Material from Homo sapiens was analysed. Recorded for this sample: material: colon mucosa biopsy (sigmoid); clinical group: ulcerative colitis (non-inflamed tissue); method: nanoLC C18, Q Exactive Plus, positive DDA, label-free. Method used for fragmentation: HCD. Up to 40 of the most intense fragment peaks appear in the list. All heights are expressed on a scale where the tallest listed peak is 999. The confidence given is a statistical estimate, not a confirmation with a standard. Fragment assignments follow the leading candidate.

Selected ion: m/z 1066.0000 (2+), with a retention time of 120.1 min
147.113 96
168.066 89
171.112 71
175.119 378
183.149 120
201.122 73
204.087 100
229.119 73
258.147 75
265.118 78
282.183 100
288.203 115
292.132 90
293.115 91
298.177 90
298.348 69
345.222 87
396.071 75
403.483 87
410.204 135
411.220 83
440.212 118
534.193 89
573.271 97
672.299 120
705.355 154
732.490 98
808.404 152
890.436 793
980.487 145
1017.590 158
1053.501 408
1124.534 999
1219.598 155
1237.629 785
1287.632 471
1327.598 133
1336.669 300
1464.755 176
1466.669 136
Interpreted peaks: 171.112 internal GL, 175.119 y1, 265.118 internal TY, 288.203 y2, 292.132 internal AYG, 293.115 internal YE, 345.222 y3, 705.355 y7, 890.436 y9, 1053.501 y10, 1124.534 y11, 1219.598 y12-H2O, 1237.629 y12, 1464.755 y14
Top hit: GDTYETQVIAYGQGSSEGLR
How sure: 99%
Could also be: none found
PTMs: none; Theoretical neutral mass: 2129.9865 Da; Intensity explained: 57%; From protein: 3-hydroxyanthranilate 3,4-dioxygenase (HAAO, P46952)